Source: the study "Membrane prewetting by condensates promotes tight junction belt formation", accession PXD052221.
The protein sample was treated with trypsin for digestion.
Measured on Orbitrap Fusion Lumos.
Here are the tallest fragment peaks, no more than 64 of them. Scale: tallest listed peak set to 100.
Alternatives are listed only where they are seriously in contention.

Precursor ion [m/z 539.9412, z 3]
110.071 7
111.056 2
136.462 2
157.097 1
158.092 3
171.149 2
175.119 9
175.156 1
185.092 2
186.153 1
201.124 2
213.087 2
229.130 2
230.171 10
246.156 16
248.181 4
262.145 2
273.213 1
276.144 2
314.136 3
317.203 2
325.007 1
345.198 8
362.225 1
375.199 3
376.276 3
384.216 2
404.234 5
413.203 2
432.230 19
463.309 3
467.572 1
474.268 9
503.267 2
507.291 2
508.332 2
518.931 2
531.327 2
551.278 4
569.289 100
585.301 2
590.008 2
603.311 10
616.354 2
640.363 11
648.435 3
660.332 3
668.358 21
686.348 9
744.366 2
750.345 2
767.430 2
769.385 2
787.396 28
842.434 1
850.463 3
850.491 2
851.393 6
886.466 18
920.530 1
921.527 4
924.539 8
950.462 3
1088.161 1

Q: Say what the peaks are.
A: 175.119 is y1, 246.156 is y2, 375.199 is y3, 474.268 is y4, 603.311 is y5, 750.345 is y6, 851.393 is y7, 950.462 is y8, 345.198 is b1, 432.230 is b2, 569.289 is b3, 668.358 is b4, 767.430 is b5, 384.216 is b5²⁺, 158.092 is y1-NH3, 229.130 is y2-NH3, 585.301 is y5-H2O, 686.348 is y6-CH4SO, 787.396 is y7-CH4SO, 886.466 is y8-CH4SO, 551.278 is b3-H2O, 276.144 is b3-H2O²⁺, 850.463 is b6-H2O, 317.203 is a1, 404.234 is a2, 640.363 is a4, 201.124 is internal VT, 110.071 is immonium H, 230.171 is intact tag

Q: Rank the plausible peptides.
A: [TMT6plex]-DSHVVTM[Oxidation]EVEAR
Posterior probability: 99%

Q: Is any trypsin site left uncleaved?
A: Count: 0.

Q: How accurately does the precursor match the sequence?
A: m/z (calc) = 539.9416; error = -0.8 ppm.